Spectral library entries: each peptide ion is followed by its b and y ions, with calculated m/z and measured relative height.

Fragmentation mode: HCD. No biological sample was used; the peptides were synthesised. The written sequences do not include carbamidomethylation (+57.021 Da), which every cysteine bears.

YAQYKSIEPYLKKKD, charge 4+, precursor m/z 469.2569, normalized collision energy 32
446.269	100 "y7++"
631.414	86 "y5+"
518.330	80 "y4+"
570.986	77 "y14+++"
891.530	37 "y7+"
363.166	34 "b3+"
134.045	26 "y1+"
610.848	26 "y10++"
756.427	23 "y12++"
235.108	20 "b2+"
390.235	20 "y3+"
674.895	20 "y11++"
262.140	17 "y2+"
794.477	17 "y6+"
397.742	11 "y6++"
547.307	11 "y13+++"
316.211	9 "y5++"
504.620	6 "y12+++"
510.790	6 "y8++"
526.230	6 "b4+"
567.332	6 "y9++"
854.441	6 "b7+"
1020.572	6 "y8+"
1220.688	6 "y10+"

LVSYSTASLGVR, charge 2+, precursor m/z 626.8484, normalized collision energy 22
1040.537	100 "y10+"
213.160	54 "b2+"
790.442	39 "y8+"
703.410	19 "y7+"
953.505	17 "y9+"
300.192	14 "b3+"
531.325	14 "y5+"
520.772	13 "y10++"
602.362	13 "y6+"
331.209	9 "y3+"
550.287	5 "b5+"
444.293	4 "y4+"
463.255	4 "b4+"
570.306	4 "y11++"
175.119	3 "y1+"
274.187	2 "y2+"
651.335	2 "b6+"
722.372	2 "b7+"
1139.605	2 "y11+"

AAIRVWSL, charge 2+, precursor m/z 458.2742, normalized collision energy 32
773.467	100 "y6+"
132.102	77 "y1+"
697.414	69 "b6+"
219.134	67 "y2+"
412.267	55 "b4+"
784.446	52 "b7+"
660.383	49 "y5+"
511.335	46 "b5+"
844.504	34 "y7+"
143.081	27 "b2+"
392.727	6 "b7++"
349.211	4 "b6++"
256.166	3 "b3+"
405.213	3 "y3+"
206.637	1 "b4++"

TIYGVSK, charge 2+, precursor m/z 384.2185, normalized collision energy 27
553.298	100 "y5+"
234.145	28 "y2+"
215.139	17 "b2+"
390.235	16 "y4+"
333.213	6 "y3+"
666.382	5 "y6+"
147.113	3 "y1+"
277.153	2 "y5++"
333.695	1 "y6++"

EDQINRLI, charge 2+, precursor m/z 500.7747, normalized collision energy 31
515.330	100 "y4+"
628.414	63 "y5+"
756.473	24 "y6+"
132.102	17 "y1+"
401.287	16 "y3+"
373.135	10 "b3+"
871.500	7 "y7+"
245.077	6 "b2+"
245.186	6 "y2+"
756.363	4 "b6+"
869.448	4 "b7+"
378.685	2 "b6++"

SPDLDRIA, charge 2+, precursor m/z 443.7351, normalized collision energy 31
702.378	100 "y6+"
400.219	46 "y7++"
587.351	46 "y5+"
474.267	29 "y4+"
185.092	19 "b2+"
359.240	15 "y3+"
300.119	12 "b3+"
799.431	7 "y7+"
342.669	6 "b6++"